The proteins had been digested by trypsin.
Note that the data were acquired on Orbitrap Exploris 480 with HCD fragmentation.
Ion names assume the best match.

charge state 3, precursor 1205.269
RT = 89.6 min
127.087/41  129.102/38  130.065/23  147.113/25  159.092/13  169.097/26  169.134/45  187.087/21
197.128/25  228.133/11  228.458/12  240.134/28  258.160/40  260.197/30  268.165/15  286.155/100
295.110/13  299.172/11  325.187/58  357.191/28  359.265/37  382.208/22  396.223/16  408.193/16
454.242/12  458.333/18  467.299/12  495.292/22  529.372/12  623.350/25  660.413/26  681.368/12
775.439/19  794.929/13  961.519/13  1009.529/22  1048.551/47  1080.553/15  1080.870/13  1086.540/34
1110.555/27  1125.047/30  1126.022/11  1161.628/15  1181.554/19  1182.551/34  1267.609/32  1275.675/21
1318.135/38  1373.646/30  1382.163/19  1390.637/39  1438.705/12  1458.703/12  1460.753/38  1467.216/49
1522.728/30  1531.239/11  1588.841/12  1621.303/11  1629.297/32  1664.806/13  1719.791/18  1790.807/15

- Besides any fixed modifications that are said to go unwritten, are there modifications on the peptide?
  None to report.

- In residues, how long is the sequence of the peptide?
  Number of residues: 33.

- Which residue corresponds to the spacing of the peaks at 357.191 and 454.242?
  For a gap of 97.051, the match is proline (P), with residue mass 97.053.

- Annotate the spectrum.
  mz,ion
147.113,y(1)
260.197,y(2)
359.265,y(3)
458.333,y(4)
529.372,y(5)
660.413,y(6)
775.439,y(7)
961.519,y(8)
1048.551,y(9)
1161.628,y(10)
1275.675,y(11)
1460.753,y(13)
1588.841,y(14)
794.929,y(14)++
1125.047,y(20)++
1182.551,y(21)++
1267.609,y(23)++
1318.135,y(24)++
1382.163,y(25)++
1438.705,y(26)++
1467.216,y(27)++
1531.239,y(28)++
1629.297,y(30)++
1086.540,y(30)+++
1664.806,y(31)++
286.155,b(2)
357.191,b(3)
454.242,b(4)
681.368,b(6)
129.102,y(1)-H2O
1373.646,y(25)-NH3++
1458.703,y(27)-NH3++
1522.728,y(28)-NH3++
258.160,a(2)
169.097,int AP
169.134,int PV-CO
197.128,int PV
228.133,int VQ
268.165,int APV
299.172,int QGL
325.187,int PVQ
382.208,int PVQG
396.223,int APVQ
495.292,int PVQGL
623.350,int PVQGLQ
159.092,imm. W

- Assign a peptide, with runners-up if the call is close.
  VWAPVQGLQTGLDGSEEEEKGQNISWDMAVVLK (confident, 99%)